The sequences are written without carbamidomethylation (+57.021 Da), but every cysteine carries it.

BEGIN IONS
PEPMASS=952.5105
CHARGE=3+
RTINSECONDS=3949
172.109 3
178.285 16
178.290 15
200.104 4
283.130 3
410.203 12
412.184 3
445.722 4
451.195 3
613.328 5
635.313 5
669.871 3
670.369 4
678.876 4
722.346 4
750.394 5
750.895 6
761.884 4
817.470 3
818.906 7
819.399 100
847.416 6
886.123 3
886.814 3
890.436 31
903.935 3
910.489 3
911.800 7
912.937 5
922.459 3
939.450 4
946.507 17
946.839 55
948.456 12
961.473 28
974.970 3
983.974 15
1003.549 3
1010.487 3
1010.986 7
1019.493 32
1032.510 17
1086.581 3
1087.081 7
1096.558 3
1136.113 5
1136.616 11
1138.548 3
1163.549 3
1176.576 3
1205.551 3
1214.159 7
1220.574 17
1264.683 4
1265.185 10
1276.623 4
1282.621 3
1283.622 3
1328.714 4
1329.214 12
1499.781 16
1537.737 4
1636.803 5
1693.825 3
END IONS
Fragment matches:
817.470 y7
1003.549 y8 +W
1499.781 y13
750.394 y13(2+)
1086.581 y19(2+)
1136.113 y20(2+) +V
1214.159 y22(2+) +GV
1264.683 y23(2+) +T
1328.714 y25(2+) +GA
200.104 b2 +QA
678.876 b14(2+)
412.184 b5-NH3
613.328 b13-H2O(2+)
669.871 b14-H2O(2+)
172.109 a2
946.507 prec-H2O(3+)
946.839 prec-NH3(3+)
670.369 b14-H2O(2+) iso1
750.895 y13(2+) iso1
1087.081 y19(2+) iso1
1136.616 y20(2+) iso1
1265.185 y23(2+) iso1
Top candidate: QAGATGVVTALHHIPNGEVWSVEEILK
Conf.: 0.90
Elemental formula: C128H203N35O39
Error: +4.2 ppm
Share of listed intensity explained: 30%
Backbone bonds with an ion: 8 of 26
From protein: Mannonate dehydratase (uxuA, Q8XEG9)
Position in protein: 21-47
Precursor neutral mass: 2854.510 Da
Order taken from the database: Q1-A2, G3-A4, G6-V7, T9-I14, P15-V19, S21-K27

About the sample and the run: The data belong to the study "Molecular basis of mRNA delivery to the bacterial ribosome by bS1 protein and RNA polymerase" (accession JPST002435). organism=Escherichia coli. Recorded for this sample: fraction: peptide SEC fraction 7. Enzyme: trypsin. Precursors were fragmented using HCD; instrument: Orbitrap Fusion Lumos.